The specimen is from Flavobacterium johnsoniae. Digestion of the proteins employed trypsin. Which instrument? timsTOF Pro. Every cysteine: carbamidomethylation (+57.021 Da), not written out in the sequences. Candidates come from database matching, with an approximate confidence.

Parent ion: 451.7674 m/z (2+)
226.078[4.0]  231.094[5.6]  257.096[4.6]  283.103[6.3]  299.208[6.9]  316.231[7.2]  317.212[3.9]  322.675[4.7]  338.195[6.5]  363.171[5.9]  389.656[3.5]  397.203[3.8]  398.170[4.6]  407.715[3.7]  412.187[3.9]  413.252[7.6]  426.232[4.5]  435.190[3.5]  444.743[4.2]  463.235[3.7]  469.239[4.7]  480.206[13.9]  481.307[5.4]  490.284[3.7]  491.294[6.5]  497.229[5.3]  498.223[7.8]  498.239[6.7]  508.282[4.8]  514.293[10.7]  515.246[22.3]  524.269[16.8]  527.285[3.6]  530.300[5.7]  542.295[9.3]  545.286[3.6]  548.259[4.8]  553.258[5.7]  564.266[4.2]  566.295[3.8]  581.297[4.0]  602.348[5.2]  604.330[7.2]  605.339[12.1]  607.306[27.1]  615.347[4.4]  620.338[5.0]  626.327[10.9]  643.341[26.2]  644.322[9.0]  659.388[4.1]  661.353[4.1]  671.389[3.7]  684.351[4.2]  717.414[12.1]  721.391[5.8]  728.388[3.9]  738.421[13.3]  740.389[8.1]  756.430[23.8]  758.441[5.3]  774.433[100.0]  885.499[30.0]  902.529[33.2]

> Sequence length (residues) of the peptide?
Its length is 8 residues.

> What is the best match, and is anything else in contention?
{"KGLNETIK": 0.99}

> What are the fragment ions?
490.284 y4; 604.330 y5; 717.414 y6; 774.433 y7; 299.208 b3; 413.252 b4; 542.295 b5; 643.341 b6; 756.430 b7; 626.327 b6-NH3; 738.421 b7-H2O; 615.347 a6; 902.529 precursor

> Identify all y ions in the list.
y4, y5, y6 and y7.

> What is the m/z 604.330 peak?
The ion observed at m/z 604.330 is y5. It represents the last 5 residues (NETIK), charge 1+.

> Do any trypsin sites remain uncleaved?
Cleavage was missed after K1, for a total of 1.

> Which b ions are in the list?
b3, b4, b5, b6 and b7.